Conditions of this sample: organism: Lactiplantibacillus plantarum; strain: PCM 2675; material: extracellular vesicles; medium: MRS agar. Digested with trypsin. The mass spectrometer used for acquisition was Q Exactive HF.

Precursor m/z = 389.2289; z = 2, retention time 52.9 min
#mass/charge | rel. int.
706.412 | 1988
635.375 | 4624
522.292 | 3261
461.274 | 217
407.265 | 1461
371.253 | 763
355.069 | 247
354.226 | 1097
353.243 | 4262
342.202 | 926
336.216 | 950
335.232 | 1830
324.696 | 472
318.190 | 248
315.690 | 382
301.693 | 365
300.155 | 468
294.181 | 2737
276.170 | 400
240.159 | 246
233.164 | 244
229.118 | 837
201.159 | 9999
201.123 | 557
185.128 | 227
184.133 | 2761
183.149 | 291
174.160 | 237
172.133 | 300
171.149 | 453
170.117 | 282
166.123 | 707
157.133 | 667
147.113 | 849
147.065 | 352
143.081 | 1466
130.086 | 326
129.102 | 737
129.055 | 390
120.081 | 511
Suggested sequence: AAIDIFK, 0.99
PTMs: none; Cleavages seen: 6 of 6; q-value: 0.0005; Precursor neutral mass: 776.443 Da
Fragment annotation: {"147.113": "y1", "294.181": "y2", "407.265": "y3", "522.292": "y4", "635.375": "y5", "318.190": "y5^2", "706.412": "y6", "143.081": "b2", "129.102": "y1-H2O", "130.086": "y1-NH3", "276.170": "y2-H2O", "300.155": "int(AID)", "342.202": "int(IDI)", "120.081": "F immonium"}